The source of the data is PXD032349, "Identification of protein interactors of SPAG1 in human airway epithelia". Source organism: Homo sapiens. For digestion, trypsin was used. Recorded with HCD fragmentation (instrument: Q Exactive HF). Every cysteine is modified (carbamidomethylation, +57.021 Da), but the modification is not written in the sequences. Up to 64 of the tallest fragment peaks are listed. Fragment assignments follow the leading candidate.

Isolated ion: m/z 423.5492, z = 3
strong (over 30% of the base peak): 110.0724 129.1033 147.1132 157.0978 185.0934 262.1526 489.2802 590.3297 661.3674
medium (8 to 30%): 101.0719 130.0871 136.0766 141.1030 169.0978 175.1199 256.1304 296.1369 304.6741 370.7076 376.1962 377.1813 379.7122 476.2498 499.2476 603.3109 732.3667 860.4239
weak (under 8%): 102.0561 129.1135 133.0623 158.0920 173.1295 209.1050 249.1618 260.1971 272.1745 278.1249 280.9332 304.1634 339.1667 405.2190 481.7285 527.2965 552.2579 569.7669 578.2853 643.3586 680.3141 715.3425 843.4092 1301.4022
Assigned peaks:
  175.12 y(1) +R
  262.15 y(2) +S
  377.18 y(3) +D
  476.25 y(4) +V
  732.37 y(7) +GAQ
  860.42 y(8) +Q
  499.25 y(9)++ +H
  578.29 y(11)++ +SA
  158.09 y(1)-NH3
  715.34 y(7)-NH3
  843.41 y(8)-NH3
  569.77 y(11)-NH3++
  173.13 a(2)
  278.12 int SAH-H2O
  296.14 int SAH
  101.07 imm(Q)
  110.07 imm(H)
  129.11 imm(R)
Proposed sequence: ISAHQGAQVDSR
Probability correct: 0.99
Modifications: none
Intensity explained: 37%
Cleavages seen: 8 of 11
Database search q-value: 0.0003
Protein: Tight junction protein ZO-3 (TJP3, O95049)
Neutral mass: 1267.626 Da
Order not fixed by the main ion series: S2-A3, G6-Q8